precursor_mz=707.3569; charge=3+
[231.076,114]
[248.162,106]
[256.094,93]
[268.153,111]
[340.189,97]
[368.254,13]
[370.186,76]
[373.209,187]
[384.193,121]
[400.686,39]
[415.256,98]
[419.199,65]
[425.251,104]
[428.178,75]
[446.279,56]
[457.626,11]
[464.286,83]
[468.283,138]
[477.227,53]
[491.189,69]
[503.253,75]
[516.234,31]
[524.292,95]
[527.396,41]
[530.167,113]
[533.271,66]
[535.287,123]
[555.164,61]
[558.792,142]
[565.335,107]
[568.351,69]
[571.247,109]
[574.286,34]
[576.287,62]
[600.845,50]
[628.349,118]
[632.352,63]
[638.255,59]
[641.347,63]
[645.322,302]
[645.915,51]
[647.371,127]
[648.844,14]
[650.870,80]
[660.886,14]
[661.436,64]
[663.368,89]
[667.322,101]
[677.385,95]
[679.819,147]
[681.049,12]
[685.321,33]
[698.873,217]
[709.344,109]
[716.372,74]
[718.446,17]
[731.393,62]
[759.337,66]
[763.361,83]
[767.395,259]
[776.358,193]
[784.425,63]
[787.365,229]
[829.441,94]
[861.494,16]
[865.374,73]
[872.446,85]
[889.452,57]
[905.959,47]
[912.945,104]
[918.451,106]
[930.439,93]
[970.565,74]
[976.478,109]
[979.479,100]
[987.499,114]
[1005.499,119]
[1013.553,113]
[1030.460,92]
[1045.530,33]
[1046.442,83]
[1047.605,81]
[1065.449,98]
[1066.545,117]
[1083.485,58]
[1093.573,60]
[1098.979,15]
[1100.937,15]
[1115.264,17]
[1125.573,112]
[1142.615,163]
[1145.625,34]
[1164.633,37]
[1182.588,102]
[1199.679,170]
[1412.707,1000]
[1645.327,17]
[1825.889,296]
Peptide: FFNDNNIILVYPHDDRK
Estimated confidence: fairly high
Competing matches: none found
Elemental formula: C97H142N26O28
Theoretical neutral mass: 2119.0487 Da
From protein: Transporter, CPA2 family (SAMN05444388_102239, A0A1M5ITT9)
Residues: 663-679
Organism: Flavobacterium johnsoniae
Observed mass: 2119.049 Da
Order not shown by the fragments: N3-N5, N6-I7, L9-V10, P12-H13, D14-K17
Identified fragments: y6 2+ at 384.193, y4-NH3 at 516.234, y4 at 533.271, y10 2+ at 628.349, b5 at 638.255, b7 at 865.374, y7 at 930.439, y9-NH3 at 1125.573, y9 at 1142.615, y15 at 1825.889

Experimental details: The sample is from Flavobacterium johnsoniae. For digestion, trypsin was used. Spectra from timsTOF Pro.